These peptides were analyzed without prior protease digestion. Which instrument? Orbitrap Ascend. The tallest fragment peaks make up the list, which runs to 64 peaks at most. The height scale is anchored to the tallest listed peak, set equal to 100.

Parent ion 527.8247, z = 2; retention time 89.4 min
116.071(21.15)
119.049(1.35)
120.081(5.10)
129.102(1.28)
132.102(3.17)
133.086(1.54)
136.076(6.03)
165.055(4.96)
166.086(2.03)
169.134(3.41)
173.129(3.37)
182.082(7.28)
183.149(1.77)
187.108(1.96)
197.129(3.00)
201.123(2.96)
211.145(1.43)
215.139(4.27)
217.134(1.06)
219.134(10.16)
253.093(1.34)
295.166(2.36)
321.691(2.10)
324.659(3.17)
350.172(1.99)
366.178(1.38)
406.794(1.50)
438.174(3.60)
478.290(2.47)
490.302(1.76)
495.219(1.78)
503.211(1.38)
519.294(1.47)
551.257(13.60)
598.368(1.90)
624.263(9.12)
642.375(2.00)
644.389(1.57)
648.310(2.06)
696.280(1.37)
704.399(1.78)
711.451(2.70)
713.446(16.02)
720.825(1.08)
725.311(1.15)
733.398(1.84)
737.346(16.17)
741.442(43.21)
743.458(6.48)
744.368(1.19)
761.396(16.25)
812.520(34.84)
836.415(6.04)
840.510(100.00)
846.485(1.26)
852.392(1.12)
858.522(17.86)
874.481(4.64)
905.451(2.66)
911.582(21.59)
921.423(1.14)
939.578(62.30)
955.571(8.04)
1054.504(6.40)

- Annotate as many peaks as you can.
  y1 at 116.071 | immonium F at 120.081 | a2 at 169.134 | b2 at 197.129 | y2 at 215.139 | y8++ at 478.290 | y5 at 598.368 | internal-PFLRQ at 642.375 | y6 at 711.451 | a6 at 713.446 | b6 at 741.442 | a7 at 812.520 | b7 at 840.510 | y7 at 858.522 | a8 at 911.582 | b8 at 939.578 | y8 at 955.571

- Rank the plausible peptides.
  {"VPFLRQVVP": 0.99}
Probably mixed in: DHIEELVSL (2+), giving y1 at 132.102 | y2 at 219.134 | b2 at 253.093 | b3 at 366.178 | b4 at 495.219 | b5 at 624.263 | b6 at 737.346 | b7 at 836.415